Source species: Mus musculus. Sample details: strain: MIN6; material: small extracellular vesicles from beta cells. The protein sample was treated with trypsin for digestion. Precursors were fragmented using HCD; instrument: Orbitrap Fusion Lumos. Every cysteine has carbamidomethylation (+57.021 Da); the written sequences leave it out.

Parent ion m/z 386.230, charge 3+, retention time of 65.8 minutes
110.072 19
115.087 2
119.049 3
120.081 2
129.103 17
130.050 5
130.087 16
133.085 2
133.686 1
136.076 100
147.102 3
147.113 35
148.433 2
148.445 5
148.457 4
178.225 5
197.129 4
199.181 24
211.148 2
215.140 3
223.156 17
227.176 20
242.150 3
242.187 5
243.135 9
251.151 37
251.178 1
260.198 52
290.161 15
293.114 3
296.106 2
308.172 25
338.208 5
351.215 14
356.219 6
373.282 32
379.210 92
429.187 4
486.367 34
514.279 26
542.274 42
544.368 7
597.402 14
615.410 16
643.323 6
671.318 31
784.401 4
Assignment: HLGAYELLLK
Assignment confidence: 99%
Mods: none
Calculated mass: 1155.6652 Da
Matched intensity: 93%
Bonds covered: 8 of 9
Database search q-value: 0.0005
Species: Bos taurus
Residues whose order the peaks leave open: H1-L2
Fragment matches: H immonium = 110.07 | y1-H2O = 129.10 | y1-NH3 = 130.09 | Y immonium = 136.08 | y1 = 147.11 | LL-CO internal = 199.18 | EL-CO internal = 215.14 | a2 = 223.16 | LL internal = 227.18 | LGA internal = 242.15 | y2-H2O = 242.19 | EL internal = 243.14 | b2 = 251.15 | y2 = 260.20 | b3-H2O = 290.16 | YE internal = 293.11 | b3 = 308.17 | ELL-H2O internal = 338.21 | a4 = 351.22 | ELL internal = 356.22 | y3 = 373.28 | b4 = 379.21 | y4 = 486.37 | a5 = 514.28 | b5 = 542.27 | y5-H2O = 597.40 | y5 = 615.41 | a6 = 643.32 | b6 = 671.32 | b7 = 784.40